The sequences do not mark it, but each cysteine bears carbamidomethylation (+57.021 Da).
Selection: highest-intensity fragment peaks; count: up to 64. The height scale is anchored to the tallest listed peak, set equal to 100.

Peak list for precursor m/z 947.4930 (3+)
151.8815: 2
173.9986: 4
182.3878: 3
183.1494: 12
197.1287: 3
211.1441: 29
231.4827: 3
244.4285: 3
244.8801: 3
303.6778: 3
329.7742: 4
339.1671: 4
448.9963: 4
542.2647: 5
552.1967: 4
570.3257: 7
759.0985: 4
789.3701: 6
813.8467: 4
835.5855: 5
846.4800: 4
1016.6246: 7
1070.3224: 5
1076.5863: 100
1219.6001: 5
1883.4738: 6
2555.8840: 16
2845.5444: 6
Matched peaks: 542.2647 (y5+), 1076.5863 (y10+), 211.1441 (b2+), 570.3257 (b5+), 846.4800 (b7+), 1219.6001 (b11+), 183.1494 (a2+), 197.1287 (internal PV)
Suggested sequence: PLYPVIYDSNGVVLSM[+15.9949]PPIINGNHSK [60%]; alternatively other [40%]
Neutral mass: 2839.457 Da

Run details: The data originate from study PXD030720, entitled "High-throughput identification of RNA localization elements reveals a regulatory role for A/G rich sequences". Sample species: Mus musculus. Conditions of this sample: material: RNA pull-down eluate from differentiated neuronal cell lysate; extract: desthiobiotinylated RNA affinity purification. Peptides were generated by digestion with trypsin. The mass spectrometer was Q Exactive HF. Peaks come from MaxQuant's processed lists, in which most multiply charged fragments are given as 1+.